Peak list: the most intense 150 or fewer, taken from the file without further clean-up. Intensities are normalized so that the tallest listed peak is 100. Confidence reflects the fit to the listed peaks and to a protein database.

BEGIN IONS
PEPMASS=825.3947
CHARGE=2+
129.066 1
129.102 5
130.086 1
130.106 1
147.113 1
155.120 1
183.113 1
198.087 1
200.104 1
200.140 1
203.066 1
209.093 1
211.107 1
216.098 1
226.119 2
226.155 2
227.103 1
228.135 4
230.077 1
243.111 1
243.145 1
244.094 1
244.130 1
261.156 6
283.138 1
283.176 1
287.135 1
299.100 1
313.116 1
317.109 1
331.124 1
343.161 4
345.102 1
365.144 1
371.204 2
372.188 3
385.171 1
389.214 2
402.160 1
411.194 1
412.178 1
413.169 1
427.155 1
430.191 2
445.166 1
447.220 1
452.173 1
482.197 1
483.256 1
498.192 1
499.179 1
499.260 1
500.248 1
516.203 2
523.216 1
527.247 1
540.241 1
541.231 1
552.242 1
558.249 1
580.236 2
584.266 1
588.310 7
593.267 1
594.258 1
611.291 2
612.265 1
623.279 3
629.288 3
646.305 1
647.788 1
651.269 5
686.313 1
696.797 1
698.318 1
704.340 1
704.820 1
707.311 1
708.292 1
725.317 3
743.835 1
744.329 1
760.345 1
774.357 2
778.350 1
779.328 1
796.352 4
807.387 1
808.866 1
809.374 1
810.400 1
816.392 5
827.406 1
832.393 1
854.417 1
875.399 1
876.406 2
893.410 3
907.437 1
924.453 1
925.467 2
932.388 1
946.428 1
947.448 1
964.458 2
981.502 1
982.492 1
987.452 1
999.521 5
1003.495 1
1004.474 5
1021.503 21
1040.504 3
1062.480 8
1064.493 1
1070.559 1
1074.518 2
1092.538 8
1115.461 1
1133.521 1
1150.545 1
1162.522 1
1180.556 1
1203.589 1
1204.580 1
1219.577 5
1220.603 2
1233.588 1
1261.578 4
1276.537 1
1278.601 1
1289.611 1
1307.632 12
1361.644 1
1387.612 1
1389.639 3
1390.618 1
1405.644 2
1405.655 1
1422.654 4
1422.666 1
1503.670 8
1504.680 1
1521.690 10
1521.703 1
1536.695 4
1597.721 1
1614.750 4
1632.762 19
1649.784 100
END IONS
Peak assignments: 147.113 y1, 261.156 y2, 389.214 y3, 588.310 y5, 725.317 y6, 796.352 y7, 924.453 y8, 1021.503 y9, 1092.538 y10, 1220.603 y11, 1307.632 y12, 1422.654 y13, 1536.695 y14, 228.135 b2, 343.161 b3, 430.191 b4, 558.249 b5, 629.288 b6, 925.467 b9, 1062.480 b10, 1133.521 b11, 1261.578 b12, 1389.639 b13, 1503.670 b14, 129.102 y1-H2O, 130.086 y1-NH3, 243.145 y2-H2O, 244.130 y2-NH3, 371.204 y3-H2O, 372.188 y3-NH3, 499.260 y4-H2O, 500.248 y4-NH3, 707.311 y6-H2O, 708.292 y6-NH3, 778.350 y7-H2O, 779.328 y7-NH3, 1003.495 y9-H2O, 1004.474 y9-NH3, 1074.518 y10-H2O, 1289.611 y12-H2O, 1405.644 y13-NH3, 760.345 y14-NH3(2+), 211.107 b2-NH3, 412.178 b4-H2O, 413.169 b4-NH3, 540.241 b5-H2O, 541.231 b5-NH3, 612.265 b6-NH3, 686.313 b13-H2O(2+), 743.835 b14-NH3(2+), 200.140 a2, 1233.588 a12, 1361.644 a13, 816.392 precursor-H2O(2+), 1649.784 precursor, 198.087 SQ-H2O internal, 200.104 QA internal, 203.066 DS internal, 216.098 SQ internal, 226.155 PK internal, 230.077 ND internal, 243.111 QN internal, 287.135 SQA internal, 299.100 NDS-H2O internal, 313.116 DSQ-H2O internal, 317.109 NDS internal, 331.124 DSQ internal, 402.160 DSQA internal, 445.166 NDSQ internal, 130.106 y1-H2O isotope, 744.329 b14-NH3(2+) isotope, 1504.680 b14 isotope
Sequence: LNDSQAPKADAQQNK plus a sodium ion in place of a proton (+21.982 Da), site not determined (probable, 90%)

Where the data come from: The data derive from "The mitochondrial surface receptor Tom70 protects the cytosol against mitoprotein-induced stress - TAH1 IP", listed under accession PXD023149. Sample source (organism): Saccharomyces cerevisiae. Experimental condition: material: cell lysate; extract: GFP-Trap immunoprecipitate. The digestion used trypsin. MS used: Q Exactive HF. Fragment m/z values are singly charged equivalents where a charge could be assigned, and as recorded otherwise.